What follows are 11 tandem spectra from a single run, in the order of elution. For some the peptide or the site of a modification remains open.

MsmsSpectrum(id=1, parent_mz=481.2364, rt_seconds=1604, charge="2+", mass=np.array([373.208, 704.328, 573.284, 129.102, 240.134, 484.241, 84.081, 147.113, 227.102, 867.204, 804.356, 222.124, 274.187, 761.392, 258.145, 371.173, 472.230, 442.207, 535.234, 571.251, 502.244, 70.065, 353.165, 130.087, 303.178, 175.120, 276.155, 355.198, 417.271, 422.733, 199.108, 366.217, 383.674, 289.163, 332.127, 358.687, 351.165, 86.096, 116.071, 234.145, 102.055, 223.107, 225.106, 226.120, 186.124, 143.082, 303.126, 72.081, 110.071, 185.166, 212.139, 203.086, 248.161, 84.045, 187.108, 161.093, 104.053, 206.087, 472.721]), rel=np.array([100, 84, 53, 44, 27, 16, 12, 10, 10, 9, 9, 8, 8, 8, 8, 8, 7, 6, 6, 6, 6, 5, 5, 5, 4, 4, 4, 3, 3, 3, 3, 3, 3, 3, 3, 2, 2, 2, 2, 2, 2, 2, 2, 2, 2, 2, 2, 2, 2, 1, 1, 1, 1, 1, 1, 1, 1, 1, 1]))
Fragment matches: y3 at 373.208 | y6 at 704.328 | y5 at 573.284 | y1-H2O at 129.102 | b2-H2O at 240.134 | y4-H2O at 484.241 | immonium K-NH3 at 84.081 | y1 at 147.113 | int(EP) at 227.102 | b2 at 258.145 | b3-H2O at 371.173 | p-H2O++ at 472.230 | b4-H2O at 442.207 | b5-H2O at 571.251 | immonium P at 70.065 | y1-NH3 at 130.087 | y2 at 276.155 | y3-H2O at 355.198 | int(EP-CO) at 199.108 | int(MAE) at 332.127 | a1 at 102.055 | int(MA) at 203.086 | immonium E-H2O at 84.045 | immonium M at 104.053 | p-NH3++ at 472.721
Possible peptides:
1) EKMAEPEK (secure, 98%)
Measured neutral mass: 960.458 Da

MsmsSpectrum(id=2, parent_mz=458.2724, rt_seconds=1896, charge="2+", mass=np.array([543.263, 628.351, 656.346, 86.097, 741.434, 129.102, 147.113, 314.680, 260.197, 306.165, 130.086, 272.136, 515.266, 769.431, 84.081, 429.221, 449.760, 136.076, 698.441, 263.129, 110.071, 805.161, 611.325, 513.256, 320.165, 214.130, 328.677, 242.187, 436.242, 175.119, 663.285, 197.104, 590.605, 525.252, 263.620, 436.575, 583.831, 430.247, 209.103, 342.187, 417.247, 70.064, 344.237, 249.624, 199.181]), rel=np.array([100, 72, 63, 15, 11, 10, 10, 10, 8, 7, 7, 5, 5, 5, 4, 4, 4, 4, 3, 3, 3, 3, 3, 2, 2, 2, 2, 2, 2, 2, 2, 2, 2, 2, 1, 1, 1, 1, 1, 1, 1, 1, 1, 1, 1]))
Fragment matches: b5 at 543.263 | a6 at 628.351 | b6 at 656.346 | immonium L/I at 86.097 | a7 at 741.434 | y1-H2O at 129.102 | y1 at 147.113 | y2 at 260.197 | y1-NH3 at 130.086 | b5++ at 272.136 | a5 at 515.266 | b7 at 769.431 | immonium K-NH3 at 84.081 | b4 at 429.221 | p-NH3++ at 449.760 | b5-H2O++ at 263.129 | b6-NH3++ at 320.165 | b2 at 214.130 | b6++ at 328.677 | y2-H2O at 242.187 | b2-NH3 at 197.104 | b5-H2O at 525.252 | b5-NH3++ at 263.620 | b3 at 342.187
Possible peptides:
1) GRQSNILK (probable, 85%)
Measured neutral mass: 914.530 Da

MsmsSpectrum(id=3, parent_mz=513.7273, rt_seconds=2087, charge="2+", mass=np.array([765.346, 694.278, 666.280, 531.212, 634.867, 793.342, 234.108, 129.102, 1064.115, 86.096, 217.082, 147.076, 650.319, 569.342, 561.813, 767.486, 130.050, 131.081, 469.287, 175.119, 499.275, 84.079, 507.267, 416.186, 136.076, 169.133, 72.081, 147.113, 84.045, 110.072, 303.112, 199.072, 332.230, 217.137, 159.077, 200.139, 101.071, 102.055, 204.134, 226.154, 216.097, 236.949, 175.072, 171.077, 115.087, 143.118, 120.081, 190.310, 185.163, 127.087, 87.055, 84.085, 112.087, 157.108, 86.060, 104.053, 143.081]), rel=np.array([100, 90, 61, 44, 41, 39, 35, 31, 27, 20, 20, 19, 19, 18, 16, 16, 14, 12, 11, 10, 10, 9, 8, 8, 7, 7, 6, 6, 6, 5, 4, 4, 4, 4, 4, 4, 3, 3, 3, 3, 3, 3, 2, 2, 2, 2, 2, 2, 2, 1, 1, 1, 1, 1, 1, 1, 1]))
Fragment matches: none made
Possible peptides: no peptide assigned
Measured neutral mass: 1025.440 Da

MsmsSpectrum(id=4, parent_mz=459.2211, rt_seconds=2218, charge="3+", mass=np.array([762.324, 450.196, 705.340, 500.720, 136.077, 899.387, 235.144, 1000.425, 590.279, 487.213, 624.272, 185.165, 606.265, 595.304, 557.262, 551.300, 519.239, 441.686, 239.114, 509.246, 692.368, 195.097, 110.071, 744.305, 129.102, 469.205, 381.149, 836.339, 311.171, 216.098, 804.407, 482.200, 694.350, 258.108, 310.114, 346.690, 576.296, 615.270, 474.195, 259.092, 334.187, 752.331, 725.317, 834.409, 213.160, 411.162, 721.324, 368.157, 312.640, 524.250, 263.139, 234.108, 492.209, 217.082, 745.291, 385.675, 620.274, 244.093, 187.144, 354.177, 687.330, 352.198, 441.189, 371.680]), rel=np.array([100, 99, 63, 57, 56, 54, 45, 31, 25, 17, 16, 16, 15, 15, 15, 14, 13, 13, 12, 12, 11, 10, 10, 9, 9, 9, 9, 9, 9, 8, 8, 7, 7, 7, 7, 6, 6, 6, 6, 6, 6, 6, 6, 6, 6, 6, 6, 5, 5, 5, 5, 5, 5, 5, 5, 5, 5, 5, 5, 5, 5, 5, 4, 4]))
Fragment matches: none made
Possible peptides: none found
Measured neutral mass: 1374.641 Da

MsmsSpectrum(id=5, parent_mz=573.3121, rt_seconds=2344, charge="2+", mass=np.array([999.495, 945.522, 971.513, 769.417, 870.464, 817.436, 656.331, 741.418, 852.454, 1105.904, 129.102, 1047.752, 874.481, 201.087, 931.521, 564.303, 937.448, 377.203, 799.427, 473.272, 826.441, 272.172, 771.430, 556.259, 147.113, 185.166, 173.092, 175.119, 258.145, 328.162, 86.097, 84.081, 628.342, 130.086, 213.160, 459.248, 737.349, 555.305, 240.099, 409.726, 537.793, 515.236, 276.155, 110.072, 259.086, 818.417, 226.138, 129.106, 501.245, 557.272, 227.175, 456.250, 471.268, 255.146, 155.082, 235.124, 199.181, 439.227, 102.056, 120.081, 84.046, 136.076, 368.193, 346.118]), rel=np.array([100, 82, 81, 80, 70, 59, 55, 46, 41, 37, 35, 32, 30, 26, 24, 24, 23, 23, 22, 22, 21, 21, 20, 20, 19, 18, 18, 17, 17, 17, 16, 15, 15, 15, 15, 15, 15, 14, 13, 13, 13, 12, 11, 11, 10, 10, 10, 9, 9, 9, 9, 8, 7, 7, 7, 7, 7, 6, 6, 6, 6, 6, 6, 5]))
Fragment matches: b9 at 999.495 | y8 at 945.522 | a9 at 971.513 | b7 at 769.417 | b8 at 870.464 | b6 at 656.331 | b8-H2O at 852.454 | y1-H2O at 129.102 | b2 at 201.087 | p-H2O++ at 564.303 | y3 at 377.203 | y8++ at 473.272 | y1 at 147.113 | int(VL-CO) at 185.166 | a2 at 173.092 | y2-H2O at 258.145 | immonium L/I at 86.097 | immonium K-NH3 at 84.081 | a6 at 628.342 | y1-NH3 at 130.086 | int(VL) at 213.160 | y9++ at 537.793 | y2 at 276.155 | b5 at 557.272 | immonium E at 102.056
Possible peptides:
1) AEAERVLTEK (probable, 95%)
Measured neutral mass: 1144.610 Da

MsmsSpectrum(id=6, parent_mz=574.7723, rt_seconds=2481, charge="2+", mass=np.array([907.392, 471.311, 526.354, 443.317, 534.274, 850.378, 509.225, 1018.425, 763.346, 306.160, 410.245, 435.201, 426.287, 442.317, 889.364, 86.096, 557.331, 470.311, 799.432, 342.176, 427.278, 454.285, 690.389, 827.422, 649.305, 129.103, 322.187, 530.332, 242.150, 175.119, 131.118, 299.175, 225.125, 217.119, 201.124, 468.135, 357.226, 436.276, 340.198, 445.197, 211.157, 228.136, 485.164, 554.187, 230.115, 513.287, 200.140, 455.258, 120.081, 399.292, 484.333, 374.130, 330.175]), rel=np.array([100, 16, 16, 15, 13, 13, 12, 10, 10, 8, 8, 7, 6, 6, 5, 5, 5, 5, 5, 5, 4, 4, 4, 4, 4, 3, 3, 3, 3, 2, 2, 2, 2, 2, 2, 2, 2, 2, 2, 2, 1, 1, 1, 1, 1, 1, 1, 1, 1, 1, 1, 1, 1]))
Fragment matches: none made
Possible peptides: not identified
Measured neutral mass: 1147.530 Da

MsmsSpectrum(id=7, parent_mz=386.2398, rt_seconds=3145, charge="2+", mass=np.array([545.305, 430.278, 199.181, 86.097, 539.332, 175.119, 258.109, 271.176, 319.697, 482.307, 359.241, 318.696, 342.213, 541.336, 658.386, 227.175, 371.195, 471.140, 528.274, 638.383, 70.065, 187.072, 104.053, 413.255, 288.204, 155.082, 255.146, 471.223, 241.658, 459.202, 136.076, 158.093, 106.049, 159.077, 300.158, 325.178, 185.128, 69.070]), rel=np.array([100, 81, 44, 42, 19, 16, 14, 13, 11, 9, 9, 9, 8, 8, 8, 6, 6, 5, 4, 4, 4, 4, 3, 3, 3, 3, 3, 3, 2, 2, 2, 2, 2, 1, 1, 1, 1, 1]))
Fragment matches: y5 at 545.305 | y4 at 430.278 | a2 at 199.181 | immonium L/I at 86.097 | y1 at 175.119 | int(DAA) at 258.109 | y2-NH3 at 271.176 | y3 at 359.241 | y3-NH3 at 342.213 | y6 at 658.386 | b2 at 227.175 | int(IDAA) at 371.195 | y5-NH3 at 528.274 | int(DA) at 187.072 | y4-NH3 at 413.255 | y2 at 288.204 | y1-NH3 at 158.093 | int(DA-CO) at 159.077 | int(IDA) at 300.158 | int(AL) at 185.128
Possible peptides:
1) IIDAALR (probable, 95%)
Measured neutral mass: 770.465 Da

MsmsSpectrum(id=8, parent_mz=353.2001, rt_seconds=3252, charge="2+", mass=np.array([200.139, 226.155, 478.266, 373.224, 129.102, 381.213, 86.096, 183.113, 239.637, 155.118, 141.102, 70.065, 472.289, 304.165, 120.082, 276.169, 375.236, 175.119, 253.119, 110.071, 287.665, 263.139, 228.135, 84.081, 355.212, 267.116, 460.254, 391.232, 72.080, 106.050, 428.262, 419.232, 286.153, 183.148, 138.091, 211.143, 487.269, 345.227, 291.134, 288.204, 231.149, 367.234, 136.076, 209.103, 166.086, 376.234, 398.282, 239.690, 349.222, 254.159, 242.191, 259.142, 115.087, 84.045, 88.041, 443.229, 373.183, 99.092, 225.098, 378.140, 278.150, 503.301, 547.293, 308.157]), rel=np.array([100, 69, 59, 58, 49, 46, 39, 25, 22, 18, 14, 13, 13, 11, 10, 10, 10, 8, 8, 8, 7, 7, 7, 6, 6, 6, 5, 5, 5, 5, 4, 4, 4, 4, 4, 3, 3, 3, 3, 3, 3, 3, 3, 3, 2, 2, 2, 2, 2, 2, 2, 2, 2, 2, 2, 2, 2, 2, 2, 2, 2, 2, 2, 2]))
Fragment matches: none made
Possible peptides: unassigned
Measured neutral mass: 704.386 Da

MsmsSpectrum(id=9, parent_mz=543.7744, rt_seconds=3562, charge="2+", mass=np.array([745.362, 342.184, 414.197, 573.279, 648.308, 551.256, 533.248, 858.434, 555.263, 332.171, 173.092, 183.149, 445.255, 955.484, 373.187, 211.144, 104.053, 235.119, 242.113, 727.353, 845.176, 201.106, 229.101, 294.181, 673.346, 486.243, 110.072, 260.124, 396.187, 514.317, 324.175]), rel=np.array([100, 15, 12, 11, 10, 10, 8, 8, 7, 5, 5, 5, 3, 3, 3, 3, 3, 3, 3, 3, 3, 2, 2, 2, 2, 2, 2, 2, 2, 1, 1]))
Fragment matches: none made
Possible peptides: no reliable match
Measured neutral mass: 1085.534 Da

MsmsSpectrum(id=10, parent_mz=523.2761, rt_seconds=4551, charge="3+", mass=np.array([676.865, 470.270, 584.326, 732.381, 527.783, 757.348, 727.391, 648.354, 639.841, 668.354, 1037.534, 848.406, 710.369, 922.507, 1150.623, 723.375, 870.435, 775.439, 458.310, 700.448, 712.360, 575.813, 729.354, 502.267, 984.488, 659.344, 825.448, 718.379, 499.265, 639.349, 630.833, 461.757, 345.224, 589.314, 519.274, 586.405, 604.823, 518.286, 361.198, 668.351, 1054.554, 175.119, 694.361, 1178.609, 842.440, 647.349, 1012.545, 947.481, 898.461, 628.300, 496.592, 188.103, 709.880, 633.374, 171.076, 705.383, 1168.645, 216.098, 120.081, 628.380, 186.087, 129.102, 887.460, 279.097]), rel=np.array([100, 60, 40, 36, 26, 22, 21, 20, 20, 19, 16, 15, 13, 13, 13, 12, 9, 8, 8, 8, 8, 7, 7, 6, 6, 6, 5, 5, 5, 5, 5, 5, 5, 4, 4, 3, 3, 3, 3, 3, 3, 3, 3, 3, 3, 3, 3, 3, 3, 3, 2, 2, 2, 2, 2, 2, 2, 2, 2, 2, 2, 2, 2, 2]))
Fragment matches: y10++ at 676.865 | y6++ at 470.270 | y8++ at 584.326 | y7++ at 527.783 | y11++ at 727.391 | y9++ at 648.354 | y9-NH3++ at 639.841 | y7-NH3 at 1037.534 | y6-NH3 at 922.507 | y8-NH3 at 1150.623 | y5-NH3 at 775.439 | y8-NH3++ at 575.813 | y11-H2O++ at 718.379 | y9-H2O++ at 639.349 | y6-NH3++ at 461.757 | y7-NH3++ at 519.274 | y2 at 361.198 | y10-NH3++ at 668.351 | y7 at 1054.554 | y1 at 175.119 | a2 at 188.103 | b2 at 216.098 | immonium F at 120.081 | int(GQ) at 186.087
Possible peptides:
1) NTGQLDFFKRWR (secure, 99%)
Measured neutral mass: 1566.806 Da

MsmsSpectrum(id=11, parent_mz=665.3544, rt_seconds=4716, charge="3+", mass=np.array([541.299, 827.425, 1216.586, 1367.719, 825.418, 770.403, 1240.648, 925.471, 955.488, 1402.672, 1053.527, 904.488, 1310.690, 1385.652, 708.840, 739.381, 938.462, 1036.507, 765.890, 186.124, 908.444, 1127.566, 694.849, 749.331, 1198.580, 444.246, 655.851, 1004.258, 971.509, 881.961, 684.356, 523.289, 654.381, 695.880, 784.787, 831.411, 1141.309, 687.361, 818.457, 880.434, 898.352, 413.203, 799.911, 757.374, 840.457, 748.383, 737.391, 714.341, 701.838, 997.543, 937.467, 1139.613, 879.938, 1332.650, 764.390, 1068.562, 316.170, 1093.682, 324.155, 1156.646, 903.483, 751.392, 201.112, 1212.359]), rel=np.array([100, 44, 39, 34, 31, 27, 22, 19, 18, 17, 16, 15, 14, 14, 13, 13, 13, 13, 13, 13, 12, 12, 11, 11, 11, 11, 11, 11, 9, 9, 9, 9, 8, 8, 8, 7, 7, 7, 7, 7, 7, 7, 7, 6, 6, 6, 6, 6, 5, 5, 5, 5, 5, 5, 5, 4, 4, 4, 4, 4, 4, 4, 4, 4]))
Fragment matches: y5 at 541.299 | y13 at 1367.719 | y12 at 1310.690 | y14-H2O++ at 739.381 | a2 at 186.124 | y4 at 444.246 | y12++ at 655.851 | y8 at 971.509 | y17-H2O++ at 881.961 | b7 at 684.356 | y5-H2O at 523.289 | y6 at 654.381 | b17-NH3++ at 880.434 | y16++ at 840.457 | y14++ at 748.383 | y10-NH3 at 1139.613 | b17-H2O++ at 879.938 | b8-NH3 at 764.390 | int(PPE) at 324.155
Possible peptides:
1) NVTAIQGPGGKWMIPPEAK (probable, 90%)
Measured neutral mass: 1993.041 Da

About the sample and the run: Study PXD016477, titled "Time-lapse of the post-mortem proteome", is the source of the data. The sample comes from Mus musculus. Dentaries cleaned, crushed, HCl-demineralised; pellet resuspended in ammonium bicarbonate/DTT/urea, trypsin digested; nano-LC C18 120 min gradient on Q Exactive, DDA top-10, label-free spectral counting. Conditions of this sample: strain: CBB6F1; material: mandible (dentary); genotype: wild type; treatment: post-mortem at 21 °C; time: 24 h post-mortem. Enzyme used for proteolysis: trypsin. Spectra from Q Exactive.